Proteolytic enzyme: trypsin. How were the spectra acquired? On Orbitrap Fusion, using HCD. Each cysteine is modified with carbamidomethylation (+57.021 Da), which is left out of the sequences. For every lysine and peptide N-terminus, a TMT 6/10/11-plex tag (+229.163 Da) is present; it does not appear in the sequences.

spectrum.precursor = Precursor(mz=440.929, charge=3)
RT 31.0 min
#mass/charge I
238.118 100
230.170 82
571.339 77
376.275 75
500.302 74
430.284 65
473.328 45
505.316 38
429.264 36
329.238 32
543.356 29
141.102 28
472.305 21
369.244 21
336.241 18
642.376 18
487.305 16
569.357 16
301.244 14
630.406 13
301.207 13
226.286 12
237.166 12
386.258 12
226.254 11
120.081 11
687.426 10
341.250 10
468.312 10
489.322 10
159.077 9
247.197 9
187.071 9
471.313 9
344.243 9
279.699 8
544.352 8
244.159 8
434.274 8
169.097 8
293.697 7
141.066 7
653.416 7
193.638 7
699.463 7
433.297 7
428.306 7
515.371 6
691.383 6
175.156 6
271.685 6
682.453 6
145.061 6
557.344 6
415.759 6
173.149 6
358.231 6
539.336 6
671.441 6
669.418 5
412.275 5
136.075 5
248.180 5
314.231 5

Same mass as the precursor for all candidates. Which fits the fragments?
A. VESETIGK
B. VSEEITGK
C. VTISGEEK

Select C (VTISGEEK). The matched b and y ions number 3 for A, 3 for B and 7 for C.

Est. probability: 0.99
Peak annotations:
- y_1, 376.275
- y_2, 505.316
- y_4, 691.383
- b_1, 329.238
- b_2, 430.284
- b_4, 630.406
- b_5, 687.426
- y_2-H2O, 487.305
- y_2-H2O++, 244.159
- b_2-H2O, 412.275
- b_5-H2O, 669.418
- a_1, 301.244
- a_3, 515.371
- intact tag, 230.170